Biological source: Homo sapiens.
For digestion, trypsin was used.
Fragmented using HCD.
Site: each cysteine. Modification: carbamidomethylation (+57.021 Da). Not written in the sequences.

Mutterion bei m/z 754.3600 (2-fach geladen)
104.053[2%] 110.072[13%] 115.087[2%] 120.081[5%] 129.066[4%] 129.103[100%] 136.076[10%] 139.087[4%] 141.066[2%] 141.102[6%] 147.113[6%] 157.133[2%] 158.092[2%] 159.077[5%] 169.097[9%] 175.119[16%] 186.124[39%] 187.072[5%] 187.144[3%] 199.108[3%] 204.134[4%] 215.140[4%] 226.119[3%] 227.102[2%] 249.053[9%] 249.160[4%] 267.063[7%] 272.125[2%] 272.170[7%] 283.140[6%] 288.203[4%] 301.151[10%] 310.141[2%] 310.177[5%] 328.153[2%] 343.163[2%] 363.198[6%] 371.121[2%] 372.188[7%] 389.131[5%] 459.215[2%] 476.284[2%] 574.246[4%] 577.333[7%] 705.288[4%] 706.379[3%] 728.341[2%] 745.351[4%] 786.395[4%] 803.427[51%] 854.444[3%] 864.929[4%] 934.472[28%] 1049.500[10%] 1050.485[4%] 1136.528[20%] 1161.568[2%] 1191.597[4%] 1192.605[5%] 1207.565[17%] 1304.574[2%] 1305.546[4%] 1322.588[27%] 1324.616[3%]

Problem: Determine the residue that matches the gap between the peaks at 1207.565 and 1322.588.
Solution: The gap comes to 115.023. The residue that fits is asparagine (N) with deamidation, residue mass 115.027.

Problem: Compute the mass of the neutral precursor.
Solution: Neutral mass = 2 × (m/z − 1.00728) = 1506.705 Da.

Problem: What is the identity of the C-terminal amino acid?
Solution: The residue is arginine (R).

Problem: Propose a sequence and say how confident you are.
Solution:
- GKN[Deamidated]ASDMPETITSR, 99%

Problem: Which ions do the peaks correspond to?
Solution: 175.119 (y1); 363.198 (y3); 476.284 (y4); 577.333 (y5); 706.379 (y6); 803.427 (y7); 934.472 (y8); 1049.500 (y9); 1136.528 (y10); 1207.565 (y11); 1322.588 (y12); 186.124 (b2); 301.151 (b3); 372.188 (b4); 459.215 (b5); 574.246 (b6); 705.288 (b7); 158.092 (y1-17); 786.395 (y7-17); 1304.574 (y12-18); 169.097 (b2-17); 283.140 (b3-18); 745.351 (precursor-18^2); 141.066 (int. AS-18); 159.077 (int. AS); 187.072 (int. N[Deamidated]A); 187.144 (int. TI-28); 199.108 (int. PE-28); 215.140 (int. TI); 227.102 (int. PE); 310.141 (int. PET-18); 328.153 (int. PET); 389.131 (int. N[Deamidated]ASD); 104.053 (imm(M))

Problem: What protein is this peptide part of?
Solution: Signal peptide peptidase (HM13, Q8TCT9), residues 60 to 73.

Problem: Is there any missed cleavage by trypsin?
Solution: The missed-cleavage count is 1, with no cut after K2.

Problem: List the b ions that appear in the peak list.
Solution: b2, b3, b4, b5, b6 and b7.

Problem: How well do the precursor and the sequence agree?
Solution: The m/z should be 754.3565 in theory, so the error is +4.7 ppm.